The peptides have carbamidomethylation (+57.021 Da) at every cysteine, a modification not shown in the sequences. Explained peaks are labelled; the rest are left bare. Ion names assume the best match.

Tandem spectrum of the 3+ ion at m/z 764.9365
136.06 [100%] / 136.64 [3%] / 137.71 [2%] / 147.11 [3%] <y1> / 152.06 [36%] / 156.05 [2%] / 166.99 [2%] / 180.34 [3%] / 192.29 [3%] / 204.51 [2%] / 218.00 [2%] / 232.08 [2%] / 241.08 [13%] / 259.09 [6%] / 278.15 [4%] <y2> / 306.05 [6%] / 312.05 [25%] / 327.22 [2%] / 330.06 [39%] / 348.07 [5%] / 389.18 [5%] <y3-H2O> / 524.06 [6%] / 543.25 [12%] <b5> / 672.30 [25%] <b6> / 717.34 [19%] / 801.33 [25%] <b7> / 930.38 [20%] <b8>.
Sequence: RGAEEEEEEEDDDS[Phospho]GEEMK 0.90
Modified residues: phosphorylation on S14 | Molecular formula: C84H130N23O48PS | Intensity explained: 25% | Cleavages seen: 6 of 18 | Protein match: Dematin (DMTN, Q08495) | Organism: Homo sapiens | Measured neutral mass: 2291.788 Da | Residues whose order the peaks leave open: R1-E5, E9-E17

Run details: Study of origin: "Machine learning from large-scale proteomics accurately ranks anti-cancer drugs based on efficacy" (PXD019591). The material is from Homo sapiens. Conditions of this sample: material: cancer cell line. The protease used was trypsin. The spectra were recorded on Q Exactive Plus.